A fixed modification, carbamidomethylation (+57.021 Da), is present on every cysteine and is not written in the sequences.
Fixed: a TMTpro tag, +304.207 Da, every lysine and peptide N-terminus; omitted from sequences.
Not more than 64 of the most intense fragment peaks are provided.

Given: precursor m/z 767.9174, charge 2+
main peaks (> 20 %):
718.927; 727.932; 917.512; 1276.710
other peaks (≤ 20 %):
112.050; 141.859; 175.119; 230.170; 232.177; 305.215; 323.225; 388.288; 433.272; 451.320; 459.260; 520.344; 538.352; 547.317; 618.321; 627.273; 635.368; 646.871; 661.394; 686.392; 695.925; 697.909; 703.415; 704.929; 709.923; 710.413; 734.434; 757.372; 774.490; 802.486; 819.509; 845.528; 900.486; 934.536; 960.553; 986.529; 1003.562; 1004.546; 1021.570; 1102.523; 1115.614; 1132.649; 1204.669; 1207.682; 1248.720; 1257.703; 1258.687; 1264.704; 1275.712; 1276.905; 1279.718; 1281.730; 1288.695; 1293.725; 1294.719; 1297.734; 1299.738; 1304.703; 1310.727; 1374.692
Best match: QNRVDS[+79.9663]K
Reliability: very strong, 99%
PTMs: phosphorylation on S6
Chemical formula: C49[13C]14H110N15[15N]4O22P
Matched intensity: 42%
Cleavages seen: 6 of 6
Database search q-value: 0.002
Taxon: Homo sapiens
Stretches of unproven order: none
Fragment matches: p-H3PO4 2+ 718.927, b5 917.512, b6-H3PO4 986.529, tag ion 305.215, y1 451.320, y2-H3PO4 520.344, b3 703.415, y3-H3PO4 635.368, a4 774.490, b5 2+ 459.260, y2 618.321, b5-NH3 900.486, b4 802.486, b2 547.317, b3-NH3 686.392, y4-H3PO4 734.434, b1 433.272

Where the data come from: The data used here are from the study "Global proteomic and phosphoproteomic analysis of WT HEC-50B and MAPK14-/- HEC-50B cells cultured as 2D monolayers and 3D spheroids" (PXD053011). The sample derives from Homo sapiens. The digesting enzyme was trypsin. Instrument used: Orbitrap Exploris 480. Fragmentation used: HCD.